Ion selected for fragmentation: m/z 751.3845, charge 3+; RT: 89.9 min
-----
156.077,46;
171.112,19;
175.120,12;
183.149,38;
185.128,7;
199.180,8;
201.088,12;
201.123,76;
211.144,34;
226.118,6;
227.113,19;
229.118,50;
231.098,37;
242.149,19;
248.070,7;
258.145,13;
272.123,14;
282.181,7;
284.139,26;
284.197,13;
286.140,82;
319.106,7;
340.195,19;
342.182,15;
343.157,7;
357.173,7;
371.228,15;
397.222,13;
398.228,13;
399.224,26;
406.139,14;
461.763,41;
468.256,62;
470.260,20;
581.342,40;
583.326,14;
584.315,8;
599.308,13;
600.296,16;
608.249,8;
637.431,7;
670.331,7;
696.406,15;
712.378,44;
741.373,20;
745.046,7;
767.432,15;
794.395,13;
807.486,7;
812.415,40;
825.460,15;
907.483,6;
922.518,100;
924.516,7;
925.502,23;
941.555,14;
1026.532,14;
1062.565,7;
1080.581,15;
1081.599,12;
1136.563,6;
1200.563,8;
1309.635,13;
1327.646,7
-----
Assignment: DLGLAEAAALSC(cam)GTPLMLGALAH (0.99)
Chemical formula: C97H162N26O31S2 | Cleavages seen: 18 of 22 | Protein's organism: Psylliodes chrysocephalus | Observed mass: 2251.132 Da | Termini: one end was not made by the enzyme
Matched peaks:
- 156.077: y1
- 227.113: y2
- 340.195: y3
- 468.256: y5
- 581.342: y6
- 712.378: y7
- 825.460: y8
- 922.518: y9
- 461.763: y9^2+
- 1080.581: y11
- 1327.646: y13
- 229.118: b2
- 286.140: b3
- 399.224: b4
- 470.260: b5
- 599.308: b6
- 670.331: b7
- 741.373: b8
- 812.415: b9
- 925.502: b10
- 1062.565: y11-H2O
- 1309.635: y13-H2O
- 794.395: b9-H2O
- 907.483: b10-H2O
- 201.123: a2
- 258.145: a3
- 371.228: a4
- 171.112: int LG
- 183.149: int PL-CO
- 185.128: int LA
- 201.088: int AE
- 211.144: int PL
- 242.149: int GLA
- 248.070: int SC(cam)
- 272.123: int AEA
- 284.197: int LGL
- 319.106: int C(cam)GT
- 342.182: int PLM
- 406.139: int SC(cam)GT
- 583.326: int PLMLGA

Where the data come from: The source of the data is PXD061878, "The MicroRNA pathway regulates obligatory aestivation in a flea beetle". Sampled organism(s): Psylliodes chrysocephalus. Experimental condition: material: whole body, adult females (pool of 4). Protease used: trypsin. The instrument in this experiment was Q Exactive; ions were fragmented by HCD.